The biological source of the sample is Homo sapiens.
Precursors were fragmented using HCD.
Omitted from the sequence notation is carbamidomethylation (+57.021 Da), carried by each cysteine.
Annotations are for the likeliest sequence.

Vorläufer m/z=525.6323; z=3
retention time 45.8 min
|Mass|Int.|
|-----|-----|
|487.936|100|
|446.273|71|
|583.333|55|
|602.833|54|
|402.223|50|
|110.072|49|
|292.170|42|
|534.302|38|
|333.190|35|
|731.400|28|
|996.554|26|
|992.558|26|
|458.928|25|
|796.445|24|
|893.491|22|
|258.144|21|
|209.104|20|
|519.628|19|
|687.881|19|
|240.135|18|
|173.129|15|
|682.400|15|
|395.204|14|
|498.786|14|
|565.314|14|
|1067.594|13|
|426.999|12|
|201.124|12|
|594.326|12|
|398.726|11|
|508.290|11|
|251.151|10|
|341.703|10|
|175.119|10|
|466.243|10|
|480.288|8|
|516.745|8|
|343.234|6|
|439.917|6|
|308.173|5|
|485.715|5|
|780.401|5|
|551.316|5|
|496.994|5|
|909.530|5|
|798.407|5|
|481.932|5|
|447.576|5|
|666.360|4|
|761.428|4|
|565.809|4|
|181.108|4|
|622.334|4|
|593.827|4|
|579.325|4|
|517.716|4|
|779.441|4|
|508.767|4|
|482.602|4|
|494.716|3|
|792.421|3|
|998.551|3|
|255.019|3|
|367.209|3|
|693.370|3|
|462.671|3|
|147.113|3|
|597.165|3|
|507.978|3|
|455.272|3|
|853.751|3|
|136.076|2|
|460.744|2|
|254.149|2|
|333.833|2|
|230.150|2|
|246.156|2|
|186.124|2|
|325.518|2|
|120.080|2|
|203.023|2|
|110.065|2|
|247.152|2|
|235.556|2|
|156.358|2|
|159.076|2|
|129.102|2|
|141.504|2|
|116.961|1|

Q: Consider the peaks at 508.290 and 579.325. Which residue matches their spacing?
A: The gap is 71.035, which matches alanine (A), residue mass 71.037.

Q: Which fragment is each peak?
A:
m/z 175.119: y1 +R
m/z 246.156: y2 +A
m/z 333.190: y3 +S
m/z 446.273: y4 +L
m/z 583.333: y5 +H
m/z 292.170: y5++
m/z 682.400: y6 +V
m/z 341.703: y6++
m/z 796.445: y7 +N
m/z 398.726: y7++
m/z 909.530: y8 +I
m/z 455.272: y8++
m/z 996.554: y9 +S
m/z 498.786: y9++
m/z 1067.594: y10 +A
m/z 534.302: y10++
m/z 602.833: y11++ +H
m/z 439.917: y12+++ +L
m/z 687.881: y13++ +G
m/z 458.928: y13+++
m/z 731.400: y14++ +S
m/z 487.936: y14+++
m/z 201.124: b2 +IS
m/z 258.144: b3 +G
m/z 508.290: b5 +LH
m/z 579.325: b6 +A
m/z 666.360: b7 +S
m/z 779.441: b8 +I
m/z 893.491: b9 +N
m/z 992.558: b10 +V
m/z 565.314: b11++ +H
m/z 593.827: y11-H2O++
m/z 594.326: y11-NH3++
m/z 240.135: b3-H2O
m/z 761.428: b8-H2O
m/z 173.129: a2
m/z 230.150: a3
m/z 519.628: p-H2O+++
m/z 159.076: AS internal
m/z 181.108: HA-CO internal
m/z 209.104: HA internal
m/z 251.151: LH internal
m/z 308.173: GLH internal
m/z 395.204: SGLH internal
m/z 110.072: immonium H

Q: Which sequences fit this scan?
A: ISGLHASINVHLSAR 99%